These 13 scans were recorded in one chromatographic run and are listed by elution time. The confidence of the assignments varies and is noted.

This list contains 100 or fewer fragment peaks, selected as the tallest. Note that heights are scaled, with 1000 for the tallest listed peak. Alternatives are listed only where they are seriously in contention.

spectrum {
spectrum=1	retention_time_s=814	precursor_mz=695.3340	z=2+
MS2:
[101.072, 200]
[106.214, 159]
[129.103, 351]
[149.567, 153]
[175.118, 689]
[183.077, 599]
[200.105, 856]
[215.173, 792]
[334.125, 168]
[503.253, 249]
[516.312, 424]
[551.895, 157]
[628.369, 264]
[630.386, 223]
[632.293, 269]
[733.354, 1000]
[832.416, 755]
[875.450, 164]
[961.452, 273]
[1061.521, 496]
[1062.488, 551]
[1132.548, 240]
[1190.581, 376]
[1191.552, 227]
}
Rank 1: AQQTQ(+0.98)VTEEQAR
Chance of being right: 95%
Monoisotopic mass: 1388.6532 Da; Share of listed intensity explained: 60%; Cleavages seen: 8 of 11; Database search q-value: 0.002
Fragment assignments:
  101.072 immonium Q
  175.118 y1
  183.077 b2-NH3
  200.105 b2
  503.253 y4
  632.293 y5
  733.354 y6
  832.416 y7
  961.452 y8
  1062.488 y9
  1190.581 y10

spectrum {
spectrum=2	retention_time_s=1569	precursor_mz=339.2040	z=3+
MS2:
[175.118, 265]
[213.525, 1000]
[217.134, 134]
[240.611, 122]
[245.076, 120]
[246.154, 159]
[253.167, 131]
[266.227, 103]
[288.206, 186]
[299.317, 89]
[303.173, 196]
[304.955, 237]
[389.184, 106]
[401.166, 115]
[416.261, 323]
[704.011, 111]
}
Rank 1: LLTAEALGAR picked at isotope +1
Chance of being right: 90%
Monoisotopic mass: 1013.5869 Da; Share of listed intensity explained: 28%; Cleavages seen: 4 of 9; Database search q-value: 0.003
Fragment assignments:
  175.118 y1
  246.154 y2
  303.173 y3
  416.261 y4

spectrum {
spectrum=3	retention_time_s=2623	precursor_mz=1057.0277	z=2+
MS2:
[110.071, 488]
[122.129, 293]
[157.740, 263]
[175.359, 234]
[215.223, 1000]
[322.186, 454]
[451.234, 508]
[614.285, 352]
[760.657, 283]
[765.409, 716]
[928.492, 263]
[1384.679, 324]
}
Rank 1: IAHEYLVDNGAYPSTLGYK picked at isotope +2
Chance of being right: 90%
Monoisotopic mass: 2110.0371 Da; Share of listed intensity explained: 60%; Cleavages seen: 6 of 18; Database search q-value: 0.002
Fragment assignments:
  110.071 immonium H
  322.186 b3
  451.234 b4
  614.285 b5
  765.409 y7
  928.492 y8
  1384.679 y13

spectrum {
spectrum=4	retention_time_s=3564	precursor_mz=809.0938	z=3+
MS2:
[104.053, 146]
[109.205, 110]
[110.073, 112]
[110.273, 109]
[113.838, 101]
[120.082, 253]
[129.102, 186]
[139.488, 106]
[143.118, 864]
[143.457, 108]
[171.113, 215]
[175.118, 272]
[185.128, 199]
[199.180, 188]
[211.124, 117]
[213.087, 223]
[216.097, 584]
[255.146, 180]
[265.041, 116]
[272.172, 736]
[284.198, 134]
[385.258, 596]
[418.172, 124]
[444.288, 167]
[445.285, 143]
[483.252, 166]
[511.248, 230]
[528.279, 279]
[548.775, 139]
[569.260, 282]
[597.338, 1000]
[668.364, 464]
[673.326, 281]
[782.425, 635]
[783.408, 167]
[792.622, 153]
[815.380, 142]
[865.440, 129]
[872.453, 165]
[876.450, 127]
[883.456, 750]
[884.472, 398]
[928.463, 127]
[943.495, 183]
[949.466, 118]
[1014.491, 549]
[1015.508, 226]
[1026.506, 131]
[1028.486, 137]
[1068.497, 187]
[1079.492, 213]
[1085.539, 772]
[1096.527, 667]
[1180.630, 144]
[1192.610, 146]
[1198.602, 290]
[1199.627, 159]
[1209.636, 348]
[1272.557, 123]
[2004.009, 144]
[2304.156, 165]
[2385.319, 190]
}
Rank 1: ALVGPQFRGPGKPFADEKPC(+57.02)PR picked at isotope +1
Chance of being right: 60%
Lower-ranked matches: other (prob. 40%)
Fragment assignments:
  120.082 immonium F
  175.118 y1
  185.128 b2
  255.146 y2-NH3
  272.172 y2
  284.198 b3
  511.248 y4-H2O
  884.472 b17++

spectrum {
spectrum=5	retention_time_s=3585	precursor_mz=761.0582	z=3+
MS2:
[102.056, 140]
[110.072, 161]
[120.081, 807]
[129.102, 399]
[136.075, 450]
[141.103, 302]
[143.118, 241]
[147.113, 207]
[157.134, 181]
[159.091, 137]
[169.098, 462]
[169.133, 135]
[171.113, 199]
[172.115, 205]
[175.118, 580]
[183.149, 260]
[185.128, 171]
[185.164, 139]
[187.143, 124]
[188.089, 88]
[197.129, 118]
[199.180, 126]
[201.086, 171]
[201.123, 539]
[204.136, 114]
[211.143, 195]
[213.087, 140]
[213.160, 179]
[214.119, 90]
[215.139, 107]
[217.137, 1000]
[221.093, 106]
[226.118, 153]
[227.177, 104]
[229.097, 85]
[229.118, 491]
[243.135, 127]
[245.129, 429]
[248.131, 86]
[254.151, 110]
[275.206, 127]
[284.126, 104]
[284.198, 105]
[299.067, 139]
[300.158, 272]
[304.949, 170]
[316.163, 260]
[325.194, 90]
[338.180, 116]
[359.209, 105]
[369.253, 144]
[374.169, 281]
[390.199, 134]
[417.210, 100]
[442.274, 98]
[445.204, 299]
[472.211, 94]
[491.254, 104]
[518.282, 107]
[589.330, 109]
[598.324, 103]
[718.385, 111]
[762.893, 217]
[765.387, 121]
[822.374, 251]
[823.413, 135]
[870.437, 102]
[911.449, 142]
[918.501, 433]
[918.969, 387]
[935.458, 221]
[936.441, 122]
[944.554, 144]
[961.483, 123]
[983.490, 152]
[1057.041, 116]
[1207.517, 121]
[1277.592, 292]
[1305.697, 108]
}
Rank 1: APFEPLTPGGFRVPN(+0.98)TNFYR
Chance of being right: 25%
Lower-ranked matches: APFEPLTPGGFRVPNTN(+0.98)FYR (prob. 20%); APFEPLTPGGFRVPNTNFYR picked at isotope +1 (prob. 5%); other (prob. 50%)
Fragment assignments for the first candidate:
  120.081 immonium F
  136.075 immonium Y
  141.103 a2
  169.098 b2
  175.118 y1
  316.163 b3
  338.180 y2
  374.169 internal-PFE
  417.210 a4
  445.204 b4
  870.437 y15++
  918.969 y16++
  983.490 y17++
  1057.041 y18++

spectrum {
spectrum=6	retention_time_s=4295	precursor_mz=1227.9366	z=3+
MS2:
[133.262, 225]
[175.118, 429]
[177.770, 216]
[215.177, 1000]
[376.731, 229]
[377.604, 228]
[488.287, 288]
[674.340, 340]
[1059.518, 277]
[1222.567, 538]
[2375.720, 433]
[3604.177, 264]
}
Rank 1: EHLIQQAIAANTAGEDTFTYGLLYQQEADLAER picked at isotope +2
Chance of being right: 60%
Lower-ranked matches: other (prob. 40%)
Fragment assignments:
  175.118 y1
  488.287 y4
  674.340 y6
  1059.518 y9
  1222.567 y10

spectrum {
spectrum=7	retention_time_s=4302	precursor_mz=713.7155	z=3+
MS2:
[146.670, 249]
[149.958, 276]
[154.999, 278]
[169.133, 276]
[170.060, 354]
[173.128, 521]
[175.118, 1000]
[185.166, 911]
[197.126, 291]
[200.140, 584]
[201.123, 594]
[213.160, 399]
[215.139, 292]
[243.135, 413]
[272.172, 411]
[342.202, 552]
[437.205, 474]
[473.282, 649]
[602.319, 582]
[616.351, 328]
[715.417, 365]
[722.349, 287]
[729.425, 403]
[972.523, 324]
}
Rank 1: VIEIVGTSPDGVDAAIQ(+0.98)GGLAR
Chance of being right: 90%
Monoisotopic mass: 2138.1219 Da; Share of listed intensity explained: 51%; Cleavages seen: 7 of 21; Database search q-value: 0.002
Fragment assignments:
  175.118 y1
  185.166 a2
  213.160 b2
  215.139 internal-IE-CO
  243.135 internal-IE
  342.202 b3
  473.282 y5
  602.319 y6
  715.417 y7
  972.523 y10

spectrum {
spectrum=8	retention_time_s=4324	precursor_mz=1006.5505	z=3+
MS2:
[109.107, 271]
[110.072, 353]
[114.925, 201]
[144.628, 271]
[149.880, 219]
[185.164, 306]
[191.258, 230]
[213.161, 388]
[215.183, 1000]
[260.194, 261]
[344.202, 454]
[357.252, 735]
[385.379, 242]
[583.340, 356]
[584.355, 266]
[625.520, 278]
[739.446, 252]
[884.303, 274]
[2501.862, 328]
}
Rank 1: VLMMVTTVHSSLGALLSAHQSIGVPEPLK picked at isotope +2
Chance of being right: 60%
Lower-ranked matches: other (prob. 40%)
Fragment assignments:
  110.072 immonium H
  185.164 a2
  213.161 b2
  260.194 y2
  344.202 b3
  357.252 y3
  583.340 y5
  739.446 y7

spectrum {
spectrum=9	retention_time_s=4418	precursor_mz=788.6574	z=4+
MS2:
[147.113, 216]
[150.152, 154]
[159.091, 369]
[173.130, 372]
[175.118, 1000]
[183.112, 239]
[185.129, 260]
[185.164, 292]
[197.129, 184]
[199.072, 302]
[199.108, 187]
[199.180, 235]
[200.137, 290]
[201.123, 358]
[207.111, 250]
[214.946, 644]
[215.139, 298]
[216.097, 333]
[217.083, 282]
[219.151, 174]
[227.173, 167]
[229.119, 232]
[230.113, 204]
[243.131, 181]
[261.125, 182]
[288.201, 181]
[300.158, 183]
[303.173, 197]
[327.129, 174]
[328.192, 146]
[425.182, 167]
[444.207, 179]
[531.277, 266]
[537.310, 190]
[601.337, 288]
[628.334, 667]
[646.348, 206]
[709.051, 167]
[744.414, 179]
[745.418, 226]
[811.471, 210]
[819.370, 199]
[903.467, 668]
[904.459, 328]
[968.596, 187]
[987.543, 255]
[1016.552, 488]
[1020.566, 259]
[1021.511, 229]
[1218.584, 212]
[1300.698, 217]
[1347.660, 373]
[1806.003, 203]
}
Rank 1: AGSEVLELGIHGESDDKLANVIFQPIQDR picked at isotope +1
Chance of being right: 90%
Monoisotopic mass: 3149.5993 Da; Share of listed intensity explained: 25%; Cleavages seen: 7 of 28; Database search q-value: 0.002
Fragment assignments:
  175.118 y1
  216.097 b3
  327.129 b4-H2O
  444.207 b5
  628.334 y5
  903.467 y7
  1016.552 y8
  1300.698 y11

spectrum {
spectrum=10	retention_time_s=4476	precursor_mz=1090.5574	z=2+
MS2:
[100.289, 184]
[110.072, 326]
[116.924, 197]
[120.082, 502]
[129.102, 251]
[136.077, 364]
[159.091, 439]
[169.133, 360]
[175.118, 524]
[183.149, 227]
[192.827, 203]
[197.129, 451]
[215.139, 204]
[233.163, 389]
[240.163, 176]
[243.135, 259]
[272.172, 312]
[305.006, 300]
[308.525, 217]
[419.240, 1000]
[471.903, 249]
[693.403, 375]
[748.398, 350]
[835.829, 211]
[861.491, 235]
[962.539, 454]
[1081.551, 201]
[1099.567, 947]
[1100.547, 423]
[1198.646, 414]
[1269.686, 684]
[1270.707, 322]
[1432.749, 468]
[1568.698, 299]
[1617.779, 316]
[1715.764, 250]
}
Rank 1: LFWDNAYAVHTLTLDFPR picked at isotope +1
Chance of being right: 99%
Monoisotopic mass: 2178.0898 Da; Share of listed intensity explained: 56%; Cleavages seen: 9 of 17; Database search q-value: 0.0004
Fragment assignments:
  110.072 immonium H
  120.082 immonium F
  136.077 immonium Y
  159.091 immonium W
  175.118 y1
  197.129 internal-TL-H2O
  215.139 internal-TL
  233.163 a2
  272.172 y2
  419.240 y3
  748.398 y6
  861.491 y7
  962.539 y8
  1081.551 parent-NH3++
  1198.646 y10
  1269.686 y11
  1432.749 y12

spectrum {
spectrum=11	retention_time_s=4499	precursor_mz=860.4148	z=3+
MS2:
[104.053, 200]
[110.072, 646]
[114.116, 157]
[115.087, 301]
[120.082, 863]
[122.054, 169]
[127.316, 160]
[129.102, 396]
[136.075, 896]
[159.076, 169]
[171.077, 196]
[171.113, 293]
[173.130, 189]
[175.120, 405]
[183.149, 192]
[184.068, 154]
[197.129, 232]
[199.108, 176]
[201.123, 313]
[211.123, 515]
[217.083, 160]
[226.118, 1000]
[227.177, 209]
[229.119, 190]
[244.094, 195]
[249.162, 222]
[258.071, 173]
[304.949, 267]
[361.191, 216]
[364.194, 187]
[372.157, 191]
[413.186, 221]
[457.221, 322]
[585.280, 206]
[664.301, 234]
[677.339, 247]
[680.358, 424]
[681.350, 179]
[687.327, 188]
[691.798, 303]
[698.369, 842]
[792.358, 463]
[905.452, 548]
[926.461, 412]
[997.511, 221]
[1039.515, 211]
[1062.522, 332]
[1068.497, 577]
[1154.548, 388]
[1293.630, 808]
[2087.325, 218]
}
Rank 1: AGFHATLPMIDMPQYLDC(+57.02)LTQR picked at isotope +1
Chance of being right: 99%
Monoisotopic mass: 2577.2178 Da; Share of listed intensity explained: 59%; Cleavages seen: 11 of 21; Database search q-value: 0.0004
Fragment assignments:
  104.053 immonium M
  110.072 immonium H
  120.082 immonium F
  136.075 immonium Y
  175.120 y1
  201.123 internal-ID-CO
  226.118 internal-PQ
  229.119 internal-ID
  413.186 b4
  457.221 internal-FHAT
  585.280 b6
  677.339 y5
  680.358 b7-H2O
  698.369 b7
  792.358 y6
  905.452 y7
  926.461 b9
  1068.497 y8
  1154.548 b11
  1293.630 y10

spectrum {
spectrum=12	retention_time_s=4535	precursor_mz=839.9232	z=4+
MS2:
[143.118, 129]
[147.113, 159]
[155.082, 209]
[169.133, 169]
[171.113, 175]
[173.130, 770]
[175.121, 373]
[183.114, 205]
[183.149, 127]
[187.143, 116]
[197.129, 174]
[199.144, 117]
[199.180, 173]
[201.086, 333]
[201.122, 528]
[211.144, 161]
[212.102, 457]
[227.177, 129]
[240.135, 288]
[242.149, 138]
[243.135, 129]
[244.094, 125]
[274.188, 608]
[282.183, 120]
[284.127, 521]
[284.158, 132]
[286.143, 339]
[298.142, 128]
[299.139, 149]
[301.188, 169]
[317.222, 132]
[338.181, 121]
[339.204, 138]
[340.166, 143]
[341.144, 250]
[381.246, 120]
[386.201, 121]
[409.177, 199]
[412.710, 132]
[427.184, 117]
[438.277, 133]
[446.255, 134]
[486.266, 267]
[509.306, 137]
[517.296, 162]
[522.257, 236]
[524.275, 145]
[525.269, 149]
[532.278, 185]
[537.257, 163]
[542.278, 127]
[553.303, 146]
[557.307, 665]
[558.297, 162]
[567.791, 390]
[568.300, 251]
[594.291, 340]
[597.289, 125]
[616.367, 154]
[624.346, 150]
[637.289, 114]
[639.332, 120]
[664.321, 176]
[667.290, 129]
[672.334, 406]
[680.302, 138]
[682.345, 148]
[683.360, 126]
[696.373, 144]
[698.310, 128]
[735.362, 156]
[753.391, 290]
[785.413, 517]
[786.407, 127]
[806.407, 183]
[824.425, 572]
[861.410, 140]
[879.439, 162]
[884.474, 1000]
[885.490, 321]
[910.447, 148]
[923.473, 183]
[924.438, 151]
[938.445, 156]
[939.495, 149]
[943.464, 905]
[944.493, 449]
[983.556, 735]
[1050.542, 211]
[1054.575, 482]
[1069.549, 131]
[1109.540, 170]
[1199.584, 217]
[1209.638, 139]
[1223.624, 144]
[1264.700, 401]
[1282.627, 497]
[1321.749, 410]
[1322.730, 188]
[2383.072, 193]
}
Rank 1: EPAELAAAAVASAASAVGPVGPGEPNQPDDVAEAVK picked at isotope +1
Chance of being right: 90%
Monoisotopic mass: 3354.6579 Da; Share of listed intensity explained: 25%; Cleavages seen: 16 of 35; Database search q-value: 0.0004
Fragment assignments:
  147.113 y1
  212.102 internal-GPG
  242.149 internal-AAV
  286.143 internal-DVA
  298.142 b3
  317.222 y3
  341.144 internal-EPN
  409.177 b4-H2O
  427.184 b4
  446.255 y4
  517.296 y5
  522.257 b5-H2O
  616.367 y6
  664.321 b7-H2O
  682.345 b7
  735.362 b8-H2O
  753.391 b8
  806.407 b9-H2O
  824.425 b9
  861.410 y17++
  923.473 b10
  938.445 y19++
  943.464 y9
  1223.624 b14
  1282.627 y12

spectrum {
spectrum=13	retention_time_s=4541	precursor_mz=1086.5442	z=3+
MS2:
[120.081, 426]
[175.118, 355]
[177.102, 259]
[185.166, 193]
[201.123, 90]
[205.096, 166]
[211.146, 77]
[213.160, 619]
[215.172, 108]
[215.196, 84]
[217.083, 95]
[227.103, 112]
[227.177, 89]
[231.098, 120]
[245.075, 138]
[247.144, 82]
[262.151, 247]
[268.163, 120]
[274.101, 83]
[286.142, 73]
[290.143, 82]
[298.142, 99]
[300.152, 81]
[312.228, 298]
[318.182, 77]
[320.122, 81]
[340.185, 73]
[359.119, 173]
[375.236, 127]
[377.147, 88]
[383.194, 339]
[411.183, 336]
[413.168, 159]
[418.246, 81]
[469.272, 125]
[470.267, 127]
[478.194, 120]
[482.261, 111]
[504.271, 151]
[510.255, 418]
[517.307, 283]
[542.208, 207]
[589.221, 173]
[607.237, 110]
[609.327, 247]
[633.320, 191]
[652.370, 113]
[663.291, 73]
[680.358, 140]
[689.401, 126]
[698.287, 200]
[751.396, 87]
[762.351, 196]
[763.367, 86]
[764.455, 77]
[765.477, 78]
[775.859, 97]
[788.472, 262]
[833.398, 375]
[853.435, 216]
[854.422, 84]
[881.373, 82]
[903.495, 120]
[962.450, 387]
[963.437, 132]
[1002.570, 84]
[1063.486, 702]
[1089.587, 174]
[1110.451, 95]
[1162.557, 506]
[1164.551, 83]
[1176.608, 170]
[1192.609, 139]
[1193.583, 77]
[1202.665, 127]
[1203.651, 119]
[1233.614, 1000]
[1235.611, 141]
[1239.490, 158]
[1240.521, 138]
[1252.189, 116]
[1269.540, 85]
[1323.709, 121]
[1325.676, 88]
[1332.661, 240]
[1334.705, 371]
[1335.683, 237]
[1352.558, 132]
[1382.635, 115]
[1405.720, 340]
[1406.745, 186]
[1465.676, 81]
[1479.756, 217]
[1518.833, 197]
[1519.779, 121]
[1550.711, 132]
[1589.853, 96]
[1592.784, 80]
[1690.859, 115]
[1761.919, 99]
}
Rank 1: GFGDTEFTEVADIIATALATGSSVDVSALKDR picked at isotope +1
Chance of being right: 99%
Monoisotopic mass: 3255.6147 Da; Share of listed intensity explained: 26%; Cleavages seen: 21 of 31; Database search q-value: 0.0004
Fragment assignments:
  120.081 immonium F
  175.118 y1
  177.102 a2
  205.096 b2
  286.142 internal-VAD
  290.143 y2
  320.122 internal-FGD
  377.147 b4
  418.246 y3
  478.194 b5
  589.221 b6-H2O
  607.237 b6
  689.401 y6
  751.396 y15-NH3++
  788.472 y7
  903.495 y8
  1002.570 y9
  1089.587 y10
  1176.608 y11
  1252.189 y25++
  1269.540 b12
  1325.676 y26++
  1334.705 y13
  1382.635 b13
  1405.720 y14
  1518.833 y15
  1589.853 y16
  1761.919 y18

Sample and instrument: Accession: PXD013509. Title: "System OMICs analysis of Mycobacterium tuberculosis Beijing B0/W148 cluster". Taxonomy: Mycobacterium tuberculosis. Proteogenomic and multi-omics characterisation of Mycobacterium tuberculosis strain RUS_B0, a representative of the Beijing B0/W148 cluster, compared with reference strain H37Rv. Label-free proteomics of cultured cells was combined with genome and RNA-seq data to find expression differences, correct gene start sites and identify new genes; the H37Rv proteome came from a separate dataset. Cells grown statically in Middlebrook 7H9 with OADC, bead-beating lysis, SDS/DTT, 1D SDS-PAGE, in-gel trypsin digestion (fractionated or total load), C18 cleanup; nano-LC C18 with Q Exactive HF, data-dependent top-25 HCD. Sample conditions: material: cells; medium: Middlebrook 7H9 with OADC; extract: whole-cell lysate, in-gel trypsin digest. The peptides come from proteins digested with trypsin.